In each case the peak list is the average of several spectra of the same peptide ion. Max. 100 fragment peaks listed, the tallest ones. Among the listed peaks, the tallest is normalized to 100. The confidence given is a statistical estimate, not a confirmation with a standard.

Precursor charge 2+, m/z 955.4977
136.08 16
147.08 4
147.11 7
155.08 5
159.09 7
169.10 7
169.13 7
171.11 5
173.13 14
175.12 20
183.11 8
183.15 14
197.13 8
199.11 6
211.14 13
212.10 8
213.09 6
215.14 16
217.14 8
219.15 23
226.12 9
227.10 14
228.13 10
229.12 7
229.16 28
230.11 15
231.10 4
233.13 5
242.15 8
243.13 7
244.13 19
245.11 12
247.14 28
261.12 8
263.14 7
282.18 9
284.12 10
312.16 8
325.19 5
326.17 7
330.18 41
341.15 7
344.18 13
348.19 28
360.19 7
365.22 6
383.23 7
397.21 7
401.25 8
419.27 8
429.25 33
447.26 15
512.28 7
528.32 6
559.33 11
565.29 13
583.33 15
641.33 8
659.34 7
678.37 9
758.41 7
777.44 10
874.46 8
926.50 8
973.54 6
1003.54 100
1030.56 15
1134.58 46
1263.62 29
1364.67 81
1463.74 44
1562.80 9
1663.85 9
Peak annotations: immonium W at 159.09, internal-LG at 171.11, y1 at 175.12, internal-PE-28 at 199.11, internal-TE-18 at 213.09, a2 at 219.15, internal-PE at 227.10, internal-EV at 229.12, internal-TE at 231.10, b2 at 247.14, internal-PEV at 326.17, b3-18 at 330.18, b3 at 348.19, a4 at 419.27, b4-18 at 429.25, b4 at 447.26, b5-18 at 528.32, y4 at 565.29, y5 at 678.37, b7-18 at 758.41, y6 at 777.44, y8 at 1003.54, y9 at 1134.58, y10 at 1263.62, y11 at 1364.67, y12 at 1463.74, y13 at 1562.80, y14 at 1663.85
Candidate sequences:
- FVTVVTEMPEVLGFWR: very strong, 99%
Elemental formula: C91H136N20O23S; Calculated mass: 1908.9808 Da; Backbone bonds with an ion: 11 of 15; Source protein: DNA-binding transcriptional activator DecR (decR, P0ACJ5); Organism: Escherichia coli; Residues the ladder does not order: F1-V2, P9-E10, G13-W15

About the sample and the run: Sample: Escherichia coli. Fragmentation was done with HCD.